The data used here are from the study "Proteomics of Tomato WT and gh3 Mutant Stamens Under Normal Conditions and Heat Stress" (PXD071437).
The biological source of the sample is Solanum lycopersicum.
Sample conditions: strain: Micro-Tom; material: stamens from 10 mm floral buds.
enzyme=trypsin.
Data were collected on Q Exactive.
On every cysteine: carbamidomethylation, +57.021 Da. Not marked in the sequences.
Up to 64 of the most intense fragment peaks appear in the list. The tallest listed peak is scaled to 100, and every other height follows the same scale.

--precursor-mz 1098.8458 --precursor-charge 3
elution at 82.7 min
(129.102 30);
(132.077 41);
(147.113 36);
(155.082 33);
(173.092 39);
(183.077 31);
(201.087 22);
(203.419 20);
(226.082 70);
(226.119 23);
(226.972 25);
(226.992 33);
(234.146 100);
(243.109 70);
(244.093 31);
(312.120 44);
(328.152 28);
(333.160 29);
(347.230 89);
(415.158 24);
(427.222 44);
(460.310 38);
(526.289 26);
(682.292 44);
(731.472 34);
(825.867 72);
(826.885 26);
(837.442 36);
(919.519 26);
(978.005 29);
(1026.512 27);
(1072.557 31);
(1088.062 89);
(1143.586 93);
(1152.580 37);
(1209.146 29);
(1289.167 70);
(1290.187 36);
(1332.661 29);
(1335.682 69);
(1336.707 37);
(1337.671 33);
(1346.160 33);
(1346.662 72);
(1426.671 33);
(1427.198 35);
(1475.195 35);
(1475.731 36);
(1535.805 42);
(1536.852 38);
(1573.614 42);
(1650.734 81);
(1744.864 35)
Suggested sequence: EAENCDCLQGFQVAHSLGGGTGSGMGTLLISK
Conf.: 90%
Could also be: -
Modifications: only the fixed ones
Formula: C136H220N40O49S3
Monoisotopic mass: 3293.5115 Da
Matched intensity: 41%
Taxon: Solanum lycopersicum
Order taken from the database: E1-A2, E3-C5, D6-Q9, G10-H15, S16-L17, G18-S23, G24-M25, G26-L28
Assigned peaks:
(129.102 30) [y1-H2O];
(132.077 41) [unassigned];
(147.113 36) [y1];
(155.082 33) [unassigned];
(173.092 39) [a2];
(183.077 31) [b2-H2O];
(201.087 22) [b2];
(203.419 20) [unassigned];
(226.082 70) [unassigned];
(226.119 23) [unassigned];
(226.972 25) [unassigned];
(226.992 33) [unassigned];
(234.146 100) [y2];
(243.109 70) [unassigned];
(244.093 31) [unassigned];
(312.120 44) [b3-H2O];
(328.152 28) [unassigned];
(333.160 29) [unassigned];
(347.230 89) [y3];
(415.158 24) [unassigned];
(427.222 44) [unassigned];
(460.310 38) [y4];
(526.289 26) [unassigned];
(682.292 44) [unassigned];
(731.472 34) [y7];
(825.867 72) [unassigned];
(826.885 26) [unassigned];
(837.442 36) [unassigned];
(919.519 26) [y9];
(978.005 29) [unassigned];
(1026.512 27) [unassigned];
(1072.557 31) [unassigned];
(1088.062 89) [y23^2+];
(1143.586 93) [y24-NH3^2+];
(1152.580 37) [unassigned];
(1209.146 29) [unassigned];
(1289.167 70) [unassigned];
(1290.187 36) [unassigned];
(1332.661 29) [unassigned];
(1335.682 69) [y15];
(1336.707 37) [unassigned];
(1337.671 33) [y27-NH3^2+];
(1346.160 33) [y27^2+];
(1346.662 72) [y27^2+ isotope];
(1426.671 33) [unassigned];
(1427.198 35) [unassigned];
(1475.195 35) [unassigned];
(1475.731 36) [unassigned];
(1535.805 42) [y17];
(1536.852 38) [unassigned];
(1573.614 42) [unassigned];
(1650.734 81) [unassigned];
(1744.864 35) [unassigned]